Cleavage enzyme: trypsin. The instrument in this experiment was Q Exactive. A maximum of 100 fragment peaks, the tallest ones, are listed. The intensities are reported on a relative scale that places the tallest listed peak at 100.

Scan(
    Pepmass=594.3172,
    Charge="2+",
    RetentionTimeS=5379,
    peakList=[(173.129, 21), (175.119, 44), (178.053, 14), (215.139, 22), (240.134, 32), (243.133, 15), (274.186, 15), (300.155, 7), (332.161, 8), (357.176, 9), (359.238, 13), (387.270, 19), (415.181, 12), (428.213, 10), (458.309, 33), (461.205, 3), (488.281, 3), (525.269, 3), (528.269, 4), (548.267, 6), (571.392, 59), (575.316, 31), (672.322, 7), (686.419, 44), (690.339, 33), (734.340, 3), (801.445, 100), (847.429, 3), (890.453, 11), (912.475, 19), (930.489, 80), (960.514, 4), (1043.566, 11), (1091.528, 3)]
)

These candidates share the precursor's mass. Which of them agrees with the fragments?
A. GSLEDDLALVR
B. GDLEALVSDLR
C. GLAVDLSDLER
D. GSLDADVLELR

GSLEDDLALVR, option A.

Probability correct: 99%
Interpreted peaks:
y7 801.445
y8 930.489
y5 571.392
y1 175.119
y6 686.419
y4 458.309
b3-H2O 240.134
LE-CO internal 215.139
y8-H2O 912.475
y3 387.270
LE internal 243.133
y2 274.186
DDLA internal 415.181
y9 1043.566
DLA internal 300.155
Probable second peptide in the scan: QDLAPYAESLDSEALR (3+), giving b3 357.176, y3 359.238, b4 428.213, y4 488.281, b5 525.269, y5 575.316, y6 690.339, y8 890.453